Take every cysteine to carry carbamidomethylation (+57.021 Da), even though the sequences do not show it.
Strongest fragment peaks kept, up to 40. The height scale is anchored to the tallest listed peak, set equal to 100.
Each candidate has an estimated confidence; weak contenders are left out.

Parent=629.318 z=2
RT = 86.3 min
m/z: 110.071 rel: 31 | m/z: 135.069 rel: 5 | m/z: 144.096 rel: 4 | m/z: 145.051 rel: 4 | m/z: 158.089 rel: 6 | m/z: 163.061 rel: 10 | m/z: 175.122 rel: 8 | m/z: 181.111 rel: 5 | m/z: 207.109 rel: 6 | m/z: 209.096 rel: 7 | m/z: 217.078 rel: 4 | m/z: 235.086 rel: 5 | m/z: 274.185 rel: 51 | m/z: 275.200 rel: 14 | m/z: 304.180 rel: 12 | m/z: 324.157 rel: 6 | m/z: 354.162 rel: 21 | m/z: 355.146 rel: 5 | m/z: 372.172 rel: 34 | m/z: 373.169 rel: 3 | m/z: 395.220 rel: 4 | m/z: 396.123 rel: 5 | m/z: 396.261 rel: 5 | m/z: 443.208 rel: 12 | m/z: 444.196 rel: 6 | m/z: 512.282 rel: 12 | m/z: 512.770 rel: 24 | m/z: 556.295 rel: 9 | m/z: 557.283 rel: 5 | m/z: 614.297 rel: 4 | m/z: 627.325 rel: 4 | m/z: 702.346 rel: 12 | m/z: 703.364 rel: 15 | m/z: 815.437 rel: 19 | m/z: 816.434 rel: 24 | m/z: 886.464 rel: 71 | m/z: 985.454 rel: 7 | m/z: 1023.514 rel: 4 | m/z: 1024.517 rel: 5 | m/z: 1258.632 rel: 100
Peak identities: y8 886.46 | y2 274.19 | b3 372.17 | imm(H) 110.07 | b3-H2O 354.16 | y7 815.44 | b4 443.21 | y6 702.35 | b5 556.30 | y1 175.12 | a2 207.11 | b6 627.33 | y5-NH3 614.30 | y9 1023.51
ID: SFHALANQDVR (99%)
Modified residues: none | Molecular formula: C54H84N18O17 | Theoretical neutral mass: 1256.6262 Da

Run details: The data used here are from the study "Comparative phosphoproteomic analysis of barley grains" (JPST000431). The sample: organism: Hordeum vulgare; material: seed embryo; extract: phosphopeptide enrichment (HAMMOC). For digestion, trypsin was used. The measurements were made on TripleTOF 5600.